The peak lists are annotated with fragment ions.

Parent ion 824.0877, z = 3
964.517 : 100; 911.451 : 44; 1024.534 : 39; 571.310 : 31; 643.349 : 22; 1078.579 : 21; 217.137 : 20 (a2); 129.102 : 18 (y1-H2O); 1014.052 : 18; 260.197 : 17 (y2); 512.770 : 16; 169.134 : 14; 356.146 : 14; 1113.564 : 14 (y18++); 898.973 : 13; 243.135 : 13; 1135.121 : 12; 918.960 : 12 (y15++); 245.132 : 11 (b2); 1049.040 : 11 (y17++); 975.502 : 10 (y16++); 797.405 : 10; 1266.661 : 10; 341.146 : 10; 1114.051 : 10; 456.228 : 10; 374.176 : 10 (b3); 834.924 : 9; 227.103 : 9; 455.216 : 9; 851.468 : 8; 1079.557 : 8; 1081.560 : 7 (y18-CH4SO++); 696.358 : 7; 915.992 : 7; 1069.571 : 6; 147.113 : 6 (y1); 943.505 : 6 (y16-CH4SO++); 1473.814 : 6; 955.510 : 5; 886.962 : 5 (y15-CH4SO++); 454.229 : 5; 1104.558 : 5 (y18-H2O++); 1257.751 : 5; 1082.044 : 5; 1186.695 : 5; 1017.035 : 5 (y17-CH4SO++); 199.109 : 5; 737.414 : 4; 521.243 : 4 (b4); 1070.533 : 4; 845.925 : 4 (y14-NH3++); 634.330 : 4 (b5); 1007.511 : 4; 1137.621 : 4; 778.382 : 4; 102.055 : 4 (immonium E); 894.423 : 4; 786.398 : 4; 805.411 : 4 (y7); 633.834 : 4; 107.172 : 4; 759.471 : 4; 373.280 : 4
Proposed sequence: LMEFIEQEEKM(ox)LKDMVAEIK - 0.80; alternatively LMEFIEQEEKMLKDM(ox)VAEIK - 0.05
Measured neutral mass: 2469.241 Da

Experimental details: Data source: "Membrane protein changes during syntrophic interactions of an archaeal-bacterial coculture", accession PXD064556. Species listed for the study: Nitratidesulfovibrio vulgaris str. Hildenborough and Methanococcus maripaludis S2. Sample details: treatment: monoculture; material: whole cells; medium: CCMA medium, anaerobic, 37 °C; time: stationary phase. Digestion was done with trypsin. Precursors were fragmented using HCD; instrument: Orbitrap Exploris 480.